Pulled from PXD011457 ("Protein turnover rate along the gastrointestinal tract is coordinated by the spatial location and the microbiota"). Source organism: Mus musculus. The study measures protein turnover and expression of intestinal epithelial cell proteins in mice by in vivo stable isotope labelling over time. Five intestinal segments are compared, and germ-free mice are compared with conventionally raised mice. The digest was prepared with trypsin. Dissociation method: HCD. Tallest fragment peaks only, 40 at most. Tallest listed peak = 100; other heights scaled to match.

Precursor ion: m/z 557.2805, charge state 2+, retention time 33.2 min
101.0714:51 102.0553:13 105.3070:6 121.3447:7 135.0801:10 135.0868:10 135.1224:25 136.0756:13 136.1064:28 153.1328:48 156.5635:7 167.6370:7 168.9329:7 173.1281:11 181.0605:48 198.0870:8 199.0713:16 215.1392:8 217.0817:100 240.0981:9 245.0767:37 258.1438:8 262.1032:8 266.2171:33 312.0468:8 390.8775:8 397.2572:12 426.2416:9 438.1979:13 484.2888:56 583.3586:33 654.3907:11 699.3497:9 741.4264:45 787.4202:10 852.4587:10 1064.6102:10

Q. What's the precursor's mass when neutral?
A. With 1.00728 as the proton mass, (m/z − 1.00728) × 2 = 1112.546 Da.

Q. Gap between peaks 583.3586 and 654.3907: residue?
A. Delta = 71.0321; match: alanine (A) (residue mass 71.0371).

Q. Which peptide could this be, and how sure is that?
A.
  DEQSAVSMLK(+6) | 0.99

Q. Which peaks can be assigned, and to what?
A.
- 101.0714: imm Q
- 102.0553: imm E
- 135.1224: y1-H2O
- 136.1064: y1-NH3
- 153.1328: y1
- 217.0817: a2
- 245.0767: b2
- 258.1438: int SAV
- 266.2171: y2
- 397.2572: y3
- 426.2416: y8-H2O++
- 484.2888: y4
- 583.3586: y5
- 654.3907: y6
- 741.4264: y7
- 852.4587: y8-NH3

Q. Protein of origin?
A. Spectrin beta chain, non-erythrocytic 1 (Sptbn1, Q62261), residues 1623 to 1632.

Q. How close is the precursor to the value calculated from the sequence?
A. The calculated m/z equals 557.2812; accordingly, the error equals -1.3 ppm.

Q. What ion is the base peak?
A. At m/z 217.0817: a2, corresponding to the first 2 residues (DE), charge 1+, minus CO.

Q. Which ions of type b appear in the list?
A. b2.